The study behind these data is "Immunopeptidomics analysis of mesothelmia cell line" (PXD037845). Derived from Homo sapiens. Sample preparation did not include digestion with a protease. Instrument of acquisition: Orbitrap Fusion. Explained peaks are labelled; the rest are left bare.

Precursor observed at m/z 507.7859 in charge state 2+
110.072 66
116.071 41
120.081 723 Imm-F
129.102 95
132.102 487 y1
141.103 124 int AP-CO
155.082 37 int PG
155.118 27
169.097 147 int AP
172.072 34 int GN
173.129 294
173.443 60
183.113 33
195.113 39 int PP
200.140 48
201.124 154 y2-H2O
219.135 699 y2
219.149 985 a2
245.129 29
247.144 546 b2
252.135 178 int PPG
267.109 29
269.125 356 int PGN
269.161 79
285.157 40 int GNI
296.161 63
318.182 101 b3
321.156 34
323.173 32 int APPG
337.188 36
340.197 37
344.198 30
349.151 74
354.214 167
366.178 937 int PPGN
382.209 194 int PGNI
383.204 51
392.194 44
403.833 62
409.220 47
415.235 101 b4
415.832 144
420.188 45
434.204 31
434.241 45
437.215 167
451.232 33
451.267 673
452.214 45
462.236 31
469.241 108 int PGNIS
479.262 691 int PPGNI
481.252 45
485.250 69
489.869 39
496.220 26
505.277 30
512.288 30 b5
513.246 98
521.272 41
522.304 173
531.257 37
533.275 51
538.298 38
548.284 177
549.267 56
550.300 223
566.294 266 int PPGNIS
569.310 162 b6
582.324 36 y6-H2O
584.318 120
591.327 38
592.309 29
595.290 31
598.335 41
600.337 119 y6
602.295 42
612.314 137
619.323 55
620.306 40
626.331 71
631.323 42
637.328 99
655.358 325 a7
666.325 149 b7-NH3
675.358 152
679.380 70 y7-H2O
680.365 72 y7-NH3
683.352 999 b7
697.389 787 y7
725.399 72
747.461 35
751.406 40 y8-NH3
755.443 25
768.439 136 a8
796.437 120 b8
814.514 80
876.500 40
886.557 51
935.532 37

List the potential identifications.
#1 FVAPPGNISL	99%

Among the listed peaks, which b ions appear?
b2, b3, b4, b5, b6, b7 and b8.

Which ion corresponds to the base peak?
That peak, m/z 683.352, is b7: the first 7 residues (FVAPPGN), charge 1+.

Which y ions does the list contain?
y1, y2, y6 and y7.